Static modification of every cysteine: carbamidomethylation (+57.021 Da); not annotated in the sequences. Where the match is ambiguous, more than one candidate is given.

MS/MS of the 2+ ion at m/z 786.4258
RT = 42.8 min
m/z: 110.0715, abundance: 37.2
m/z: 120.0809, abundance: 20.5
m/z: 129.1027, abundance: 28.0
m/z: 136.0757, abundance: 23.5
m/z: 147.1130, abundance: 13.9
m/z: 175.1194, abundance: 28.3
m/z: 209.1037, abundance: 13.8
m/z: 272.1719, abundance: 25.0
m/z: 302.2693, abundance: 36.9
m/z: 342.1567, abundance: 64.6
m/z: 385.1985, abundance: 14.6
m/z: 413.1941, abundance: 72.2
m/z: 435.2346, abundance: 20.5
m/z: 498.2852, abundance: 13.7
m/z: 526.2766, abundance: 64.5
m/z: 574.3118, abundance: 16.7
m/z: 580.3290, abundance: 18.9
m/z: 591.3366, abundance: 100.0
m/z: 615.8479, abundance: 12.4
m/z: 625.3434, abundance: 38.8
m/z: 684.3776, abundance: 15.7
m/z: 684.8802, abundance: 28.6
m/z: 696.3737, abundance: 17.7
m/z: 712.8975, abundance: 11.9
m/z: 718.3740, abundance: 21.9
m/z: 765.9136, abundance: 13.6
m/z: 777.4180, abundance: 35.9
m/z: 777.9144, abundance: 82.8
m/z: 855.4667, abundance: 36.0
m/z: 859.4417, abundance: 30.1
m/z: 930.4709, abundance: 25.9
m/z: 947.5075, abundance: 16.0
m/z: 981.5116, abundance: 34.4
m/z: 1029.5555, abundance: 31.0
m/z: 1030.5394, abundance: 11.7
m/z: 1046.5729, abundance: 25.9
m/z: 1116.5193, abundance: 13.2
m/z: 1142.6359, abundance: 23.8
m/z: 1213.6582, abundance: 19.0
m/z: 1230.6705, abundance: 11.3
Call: FGHAIVAGIDRYPR - 0.99
Elemental formula: C72H110N22O18 | Calculated monoisotopic mass: 1570.8368 Da | Error: +0.1 ppm | Matched intensity: 82% | Backbone bonds with an ion: 11 of 13 | Protein match: 60S ribosomal protein L27 (Esi_0016_0132, D7FLL5) | Residues: 57-70 | Organism: Ectocarpus siliculosus | Precursor neutral mass: 1570.837 Da | Residues whose order the peaks leave open: G8-D10
Ion assignments: 591.3366 -> y4, 777.9144 -> precursor-NH3++, 413.1941 -> b4, 342.1567 -> b3, 526.2766 -> b5, 625.3434 -> b6, 110.0715 -> Imm-H, 777.4180 -> precursor-H2O++, 981.5116 -> b10, 1029.5555 -> y9-NH3, 859.4417 -> y7-NH3, 175.1194 -> y1, 930.4709 -> y8-NH3, 1046.5729 -> y9, 272.1719 -> y2, 1142.6359 -> y10-NH3, 136.0757 -> Imm-Y, 435.2346 -> y3, 120.0809 -> Imm-F, 1213.6582 -> y11-NH3, 580.3290 -> y10++, 696.3737 -> b7, 574.3118 -> y4-NH3, 947.5075 -> y8, 684.3776 -> y12++, 385.1985 -> a4, 209.1037 -> internal HA, 498.2852 -> a5, 615.8479 -> y11++, 712.8975 -> y13++

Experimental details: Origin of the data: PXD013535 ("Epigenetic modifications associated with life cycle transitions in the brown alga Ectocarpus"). The biological material was derived from Ectocarpus siliculosus. The sample: strain: Ec32; material: histones from isolated nuclei; extract: acid-extracted histones, SDS-PAGE gel band, protease digest. The digesting enzyme was trypsin. Recorded with HCD fragmentation (instrument: Q Exactive HF-X).